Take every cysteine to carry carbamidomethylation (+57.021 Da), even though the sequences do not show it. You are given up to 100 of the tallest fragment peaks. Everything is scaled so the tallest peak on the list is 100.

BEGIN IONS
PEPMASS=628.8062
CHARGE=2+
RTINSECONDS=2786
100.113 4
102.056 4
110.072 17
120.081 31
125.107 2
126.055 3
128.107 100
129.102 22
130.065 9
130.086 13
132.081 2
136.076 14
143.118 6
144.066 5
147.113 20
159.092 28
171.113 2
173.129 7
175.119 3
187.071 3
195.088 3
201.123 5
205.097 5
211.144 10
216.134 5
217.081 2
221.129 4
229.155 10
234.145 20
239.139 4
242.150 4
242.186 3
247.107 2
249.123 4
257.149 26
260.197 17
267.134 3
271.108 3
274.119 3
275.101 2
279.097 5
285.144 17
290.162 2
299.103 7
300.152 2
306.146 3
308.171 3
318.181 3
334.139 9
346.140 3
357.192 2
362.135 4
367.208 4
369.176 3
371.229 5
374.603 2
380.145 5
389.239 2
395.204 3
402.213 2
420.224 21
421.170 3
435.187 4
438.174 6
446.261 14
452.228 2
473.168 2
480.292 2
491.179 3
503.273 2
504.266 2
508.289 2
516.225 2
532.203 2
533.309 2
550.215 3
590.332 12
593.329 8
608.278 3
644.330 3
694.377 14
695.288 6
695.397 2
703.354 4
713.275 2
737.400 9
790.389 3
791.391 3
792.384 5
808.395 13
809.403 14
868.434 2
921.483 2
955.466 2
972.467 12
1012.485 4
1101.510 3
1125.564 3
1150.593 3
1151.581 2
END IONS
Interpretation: (+42.01)-IEYDTFGELK, confident, 99%
Mods: acetylation on the N-terminus
Molecular formula: C58H85N11O20
Matched intensity: 55%
Protein's organism: Homo sapiens
Measured neutral mass: 1255.598 Da
Peak annotations: 147.113 [y1], 260.197 [y2], 389.239 [y3], 446.261 [y4], 593.329 [y5], 694.377 [y6], 809.403 [y7], 972.467 [y8], 1101.510 [y9], 285.144 [b2], 129.102 [y1-H2O], 130.086 [y1-NH3], 242.186 [y2-H2O], 371.229 [y3-H2O], 791.391 [y7-H2O], 792.384 [y7-NH3], 267.134 [b2-H2O], 128.107 [a1], 257.149 [a2], 187.071 [internal GE], 205.097 [internal FG], 217.081 [internal DT], 221.129 [internal TF-CO], 249.123 [internal TF], 279.097 [internal YD], 306.146 [internal TFG], 334.139 [internal FGE], 362.135 [internal YDT-H2O], 380.145 [internal YDT], 421.170 [internal DTFG], 435.187 [internal TFGE], 102.056 [E immonium], 120.081 [F immonium], 136.076 [Y immonium]

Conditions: Species: Homo sapiens. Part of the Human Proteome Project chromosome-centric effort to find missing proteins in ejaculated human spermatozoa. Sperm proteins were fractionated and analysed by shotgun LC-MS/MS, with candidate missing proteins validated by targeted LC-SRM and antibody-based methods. The sample: material: ejaculated spermatozoa. Proteolytic enzyme: trypsin. For these spectra the fragmentation method was HCD.